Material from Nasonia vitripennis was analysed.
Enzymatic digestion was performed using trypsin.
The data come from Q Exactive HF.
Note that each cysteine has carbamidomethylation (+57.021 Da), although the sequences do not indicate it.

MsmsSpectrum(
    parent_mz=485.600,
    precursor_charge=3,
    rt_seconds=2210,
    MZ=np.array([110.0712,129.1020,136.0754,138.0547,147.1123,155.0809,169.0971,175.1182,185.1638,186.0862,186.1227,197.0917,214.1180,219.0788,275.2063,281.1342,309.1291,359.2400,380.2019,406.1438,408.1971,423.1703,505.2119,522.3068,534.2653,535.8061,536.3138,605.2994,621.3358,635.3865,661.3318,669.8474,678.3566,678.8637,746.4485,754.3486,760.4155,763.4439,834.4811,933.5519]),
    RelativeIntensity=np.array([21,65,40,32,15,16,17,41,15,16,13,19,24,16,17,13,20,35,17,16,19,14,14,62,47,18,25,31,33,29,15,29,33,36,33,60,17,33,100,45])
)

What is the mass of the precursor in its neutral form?
Neutral mass = 3 × (m/z − 1.00728) = 1453.778 Da.

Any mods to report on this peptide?
No, none to report.

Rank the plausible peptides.
- VNGGGHVAQIYAIR (high)

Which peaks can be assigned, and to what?
110.0712 -> immonium H | 136.0754 -> immonium Y | 175.1182 -> y1+ | 186.1227 -> a2+ | 197.0917 -> b2-NH3+ | 214.1180 -> b2+ | 309.1291 -> int GGGH | 359.2400 -> y3+ | 505.2119 -> b6-NH3+ | 522.3068 -> y4+ | 535.8061 -> y9++ | 621.3358 -> y12++ | 635.3865 -> y5+ | 669.8474 -> y13-NH3++ | 678.3566 -> y13++ | 678.8637 -> y13++ M+1 | 763.4439 -> y6+ | 834.4811 -> y7+ | 933.5519 -> y8+

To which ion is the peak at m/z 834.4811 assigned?
The ion y7+ accounts for m/z 834.4811: the last 7 residues (AQIYAIR), charge 1+.

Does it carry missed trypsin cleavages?
No.

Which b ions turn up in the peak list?
b2.